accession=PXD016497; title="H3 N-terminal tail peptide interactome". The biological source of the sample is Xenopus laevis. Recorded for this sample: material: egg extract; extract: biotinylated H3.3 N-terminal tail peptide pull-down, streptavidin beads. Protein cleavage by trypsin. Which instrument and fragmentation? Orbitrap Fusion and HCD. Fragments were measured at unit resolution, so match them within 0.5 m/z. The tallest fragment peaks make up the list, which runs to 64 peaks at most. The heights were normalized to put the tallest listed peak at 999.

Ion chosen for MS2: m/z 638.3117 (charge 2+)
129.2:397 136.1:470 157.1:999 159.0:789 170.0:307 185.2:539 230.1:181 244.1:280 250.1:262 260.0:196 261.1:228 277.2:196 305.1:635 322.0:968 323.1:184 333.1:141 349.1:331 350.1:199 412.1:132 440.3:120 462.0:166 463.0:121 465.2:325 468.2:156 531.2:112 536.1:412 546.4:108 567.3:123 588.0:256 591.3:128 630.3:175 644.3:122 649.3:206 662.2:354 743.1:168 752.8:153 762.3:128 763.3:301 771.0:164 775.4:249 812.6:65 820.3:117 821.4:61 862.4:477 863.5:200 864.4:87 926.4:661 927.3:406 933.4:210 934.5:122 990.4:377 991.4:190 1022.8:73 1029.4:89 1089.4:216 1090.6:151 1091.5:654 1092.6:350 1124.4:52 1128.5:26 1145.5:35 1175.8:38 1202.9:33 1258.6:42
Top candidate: WYYNIAGFNK 0.99
Modified residues: none
Monoisotopic mass: 1274.6084 Da
Precursor error: +0.3 ppm
Explained intensity: 29%
Measured neutral mass: 1274.609 Da
Order taken from the database: G7-F8, N9-K10
Interpreted peaks:
  136.1 imm(Y)
  244.1 y2-NH3
  261.1 y2
  322.0 a2
  333.1 b2-NH3
  465.2 y4
  536.1 y5
  649.3 y6
  763.3 y7
  926.4 y8
  927.3 y8 M+1
  1089.4 y9
  1090.6 y9 M+1